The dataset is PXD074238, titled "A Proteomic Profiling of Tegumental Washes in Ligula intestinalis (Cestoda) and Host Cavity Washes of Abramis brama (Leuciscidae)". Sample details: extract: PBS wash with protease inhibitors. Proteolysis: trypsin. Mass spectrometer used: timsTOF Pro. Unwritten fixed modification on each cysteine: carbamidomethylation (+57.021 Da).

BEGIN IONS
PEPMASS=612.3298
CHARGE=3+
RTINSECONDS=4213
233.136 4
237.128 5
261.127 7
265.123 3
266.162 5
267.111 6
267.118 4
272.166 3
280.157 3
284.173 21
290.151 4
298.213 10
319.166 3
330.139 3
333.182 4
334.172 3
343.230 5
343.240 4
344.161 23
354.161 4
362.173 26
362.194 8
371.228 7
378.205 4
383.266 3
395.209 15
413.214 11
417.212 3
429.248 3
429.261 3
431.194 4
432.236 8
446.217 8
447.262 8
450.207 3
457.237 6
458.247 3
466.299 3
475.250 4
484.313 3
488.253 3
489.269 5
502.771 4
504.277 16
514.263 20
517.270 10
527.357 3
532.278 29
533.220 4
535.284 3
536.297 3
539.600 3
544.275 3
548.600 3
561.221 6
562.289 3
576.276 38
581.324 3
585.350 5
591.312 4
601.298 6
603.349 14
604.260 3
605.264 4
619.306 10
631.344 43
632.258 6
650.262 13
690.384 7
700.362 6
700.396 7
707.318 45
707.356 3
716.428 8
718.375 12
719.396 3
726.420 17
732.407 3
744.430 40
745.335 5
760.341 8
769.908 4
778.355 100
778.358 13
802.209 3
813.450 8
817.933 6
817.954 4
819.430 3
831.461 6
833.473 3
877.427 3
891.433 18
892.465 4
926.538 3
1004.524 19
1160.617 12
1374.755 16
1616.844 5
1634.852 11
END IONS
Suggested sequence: LSP(ox)FTLGVLIAMYEHK
Confidence in the match: fair
Observed mass: 1833.968 Da
Peak identities: 266.162 [y2-H2O]; 284.173 [y2]; 298.213 [int(LIA)]; 344.161 [int(P(ox)FT-H2O)]; 354.161 [y5++]; 362.173 [int(P(ox)FT)]; 371.228 [int(TLGV)]; 383.266 [int(LGVL)]; 395.209 [y3-H2O]; 413.214 [y3]; 446.217 [y7++]; 502.771 [y8++]; 532.278 [int(P(ox)FTLG)]; 544.275 [b5-H2O]; 562.289 [b5]; 576.276 [y4]; 631.344 [int(P(ox)FTLGV)]; 707.318 [y5]; 732.407 [b7]; 760.341 [y6-H2O]; 778.355 [y6]; 813.450 [b8-H2O]; 817.933 [y14++]; 831.461 [b8]; 891.433 [y7]; 926.538 [b9-H2O]; 1004.524 [y8]; 1160.617 [y10]; 1374.755 [y12]; 1616.844 [y14-H2O]; 1634.852 [y14]